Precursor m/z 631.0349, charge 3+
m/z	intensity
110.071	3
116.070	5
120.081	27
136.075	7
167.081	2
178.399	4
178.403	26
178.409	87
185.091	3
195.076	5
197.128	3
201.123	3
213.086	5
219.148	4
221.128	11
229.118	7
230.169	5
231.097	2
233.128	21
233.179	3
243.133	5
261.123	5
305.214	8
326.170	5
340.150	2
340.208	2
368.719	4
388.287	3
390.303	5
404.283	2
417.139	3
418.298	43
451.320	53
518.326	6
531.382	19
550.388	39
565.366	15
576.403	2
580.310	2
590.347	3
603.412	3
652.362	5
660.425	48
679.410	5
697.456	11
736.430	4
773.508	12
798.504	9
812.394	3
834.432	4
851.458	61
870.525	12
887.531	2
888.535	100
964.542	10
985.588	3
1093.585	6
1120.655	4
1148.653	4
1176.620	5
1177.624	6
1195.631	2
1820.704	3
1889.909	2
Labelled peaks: y1 +K[+304.2071] 451.320; y2 +V 550.388; y3 +F 697.456; y4 +T 798.504; b1 +[+304.2071]-L 418.298; b2 +F 565.366; b3 +N 679.410; b4 +G 736.430; b5 +D 851.458; b6 +L 964.542; b7 +E 1093.585; b5-NH3 834.432; b8-H2O 1176.620; a1 390.303; imm F 120.081; cleaved tag 305.214; b8-H2O iso1 1177.624
Matches:
- [+304.2071]-LFNGDLETFVK[+304.2071] (confidence 99%)
Molecular formula: C76[13C]14H141N15[15N]4O24
Error: +4.3 ppm
Cleavages seen: 10 of 10
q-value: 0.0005
From protein: SLIT-ROBO Rho GTPase-activating protein 1 (SRGAP1, Q7Z6B7)
Neutral mass: 1890.083 Da

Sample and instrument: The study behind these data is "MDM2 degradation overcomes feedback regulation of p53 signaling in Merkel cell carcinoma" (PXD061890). Sample species: Homo sapiens. Digestion protease: trypsin. Acquisition details: instrument Orbitrap Fusion Lumos, fragmentation HCD.